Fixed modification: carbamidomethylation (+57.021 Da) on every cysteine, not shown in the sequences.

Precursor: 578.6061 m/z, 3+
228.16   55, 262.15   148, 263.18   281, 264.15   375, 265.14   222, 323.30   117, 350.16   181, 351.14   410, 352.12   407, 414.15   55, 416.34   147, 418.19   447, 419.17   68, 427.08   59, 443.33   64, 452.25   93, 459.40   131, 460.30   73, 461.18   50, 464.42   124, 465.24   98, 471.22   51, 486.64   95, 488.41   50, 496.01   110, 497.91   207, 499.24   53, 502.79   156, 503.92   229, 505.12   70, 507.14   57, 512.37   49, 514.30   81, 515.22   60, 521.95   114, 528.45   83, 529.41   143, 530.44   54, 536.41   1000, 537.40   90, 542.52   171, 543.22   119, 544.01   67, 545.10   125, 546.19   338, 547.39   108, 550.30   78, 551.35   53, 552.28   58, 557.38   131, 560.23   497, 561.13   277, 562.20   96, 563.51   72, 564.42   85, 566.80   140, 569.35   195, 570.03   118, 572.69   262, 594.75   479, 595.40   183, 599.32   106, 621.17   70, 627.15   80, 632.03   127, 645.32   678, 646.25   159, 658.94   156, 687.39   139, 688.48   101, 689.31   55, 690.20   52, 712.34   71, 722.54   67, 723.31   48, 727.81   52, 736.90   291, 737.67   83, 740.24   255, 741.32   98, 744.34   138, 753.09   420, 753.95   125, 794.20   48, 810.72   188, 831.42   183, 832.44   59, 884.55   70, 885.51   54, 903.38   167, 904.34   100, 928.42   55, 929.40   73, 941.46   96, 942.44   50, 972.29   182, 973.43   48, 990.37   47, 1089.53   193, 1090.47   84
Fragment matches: 262.15 = y_2+, 418.19 = y_4+, 546.19 = y_5+, 645.32 = y_6+, 323.30 = y_6++, 744.34 = y_7+, 831.42 = y_8+, 416.34 = y_8++, 497.91 = y_9++, 627.15 = b_6+, 740.24 = b_7+, 903.38 = b_8+, 452.25 = b_8++, 990.37 = b_9+, 594.75 = b_11++, 658.94 = b_12++, 687.39 = b_13++, 736.90 = b_14++, 972.29 = b_9-H2O+, 486.64 = b_9-H2O++, 536.41 = b_10-H2O++, 727.81 = b_14-H2O++, 1089.53 = b_10+ or y_10-H2O+, 572.69 = p-H2O+++, 419.17 = y_4+ M+1, 646.25 = y_6+ M+1, 741.32 = b_7+ M+1, 832.44 = y_8+ M+1, 904.34 = b_8+ M+1, 973.43 = b_9-H2O+ M+1
Peptide call: SGGM(+15.99)YDIYSVVQGVDK (very high, 99%)
Molecular formula: C75H116N18O27S
Monoisotopic mass: 1732.7978 Da
Species: Escherichia coli
Cleavage: one end was not made by the enzyme
Order not shown by the fragments: S1-D6, D15-K16

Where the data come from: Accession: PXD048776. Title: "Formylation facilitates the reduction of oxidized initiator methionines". The sample was taken from Escherichia coli. The study asks how formylation or acetylation of initiator methionines affects their oxidation and their enzymatic reduction by methionine sulfoxide reductases. These two runs appear to be in vitro assays of a formylated MobB N-terminal substrate reduced by MsrA or by MsrB. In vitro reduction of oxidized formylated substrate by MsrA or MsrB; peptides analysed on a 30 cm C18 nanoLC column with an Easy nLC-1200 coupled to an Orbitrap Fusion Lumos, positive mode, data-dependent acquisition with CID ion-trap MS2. Sample conditions: method: C18 nanoLC, Orbitrap Fusion Lumos, positive mode, DDA CID. The enzyme used for digestion was trypsin. Fragmentation was carried out by CID. MS2 resolution: low (0.5 m/z tolerance).